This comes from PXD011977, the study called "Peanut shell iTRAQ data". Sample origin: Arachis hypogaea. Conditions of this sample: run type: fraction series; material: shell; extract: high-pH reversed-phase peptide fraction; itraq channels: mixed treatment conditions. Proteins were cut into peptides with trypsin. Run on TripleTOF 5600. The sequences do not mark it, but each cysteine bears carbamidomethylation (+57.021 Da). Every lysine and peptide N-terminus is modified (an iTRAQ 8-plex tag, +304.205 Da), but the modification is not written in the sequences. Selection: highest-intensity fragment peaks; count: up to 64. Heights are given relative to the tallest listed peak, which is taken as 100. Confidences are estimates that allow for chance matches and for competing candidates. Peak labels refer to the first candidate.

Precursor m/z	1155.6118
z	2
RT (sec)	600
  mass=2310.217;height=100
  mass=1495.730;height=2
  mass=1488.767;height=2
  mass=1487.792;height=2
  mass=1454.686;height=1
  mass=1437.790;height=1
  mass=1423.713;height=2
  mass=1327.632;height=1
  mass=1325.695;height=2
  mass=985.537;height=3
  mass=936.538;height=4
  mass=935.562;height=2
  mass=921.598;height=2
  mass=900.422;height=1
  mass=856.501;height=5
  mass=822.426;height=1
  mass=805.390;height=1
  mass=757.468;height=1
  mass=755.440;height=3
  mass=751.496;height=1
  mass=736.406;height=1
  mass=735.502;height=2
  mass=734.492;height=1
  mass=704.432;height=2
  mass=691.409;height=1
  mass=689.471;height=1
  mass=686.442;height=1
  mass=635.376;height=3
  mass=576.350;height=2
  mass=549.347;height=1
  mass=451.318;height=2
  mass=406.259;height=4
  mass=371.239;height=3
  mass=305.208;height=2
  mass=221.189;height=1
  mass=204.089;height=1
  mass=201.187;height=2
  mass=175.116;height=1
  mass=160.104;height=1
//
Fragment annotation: precursor+ 2310.217, y(8)+ 856.501, b(1)+ 406.259, y(9)+ 985.537, b(3)+ 635.376, y(7)+ 755.440, y(3)+ 371.239, b(11)+ 1325.695, y(15)+ 1487.792, y(1)+ 175.116, b(4)+ 736.406
Possible identities: {"TQTTSSASSAVETPSTVPVR": 0.90}
Modifications: only the fixed ones
Elemental formula: C89[13C]7H164N27[15N]O37
Calculated monoisotopic mass: 2309.2017 Da
Mass error: +3.2 ppm
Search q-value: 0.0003
Precursor neutral mass: 2309.209 Da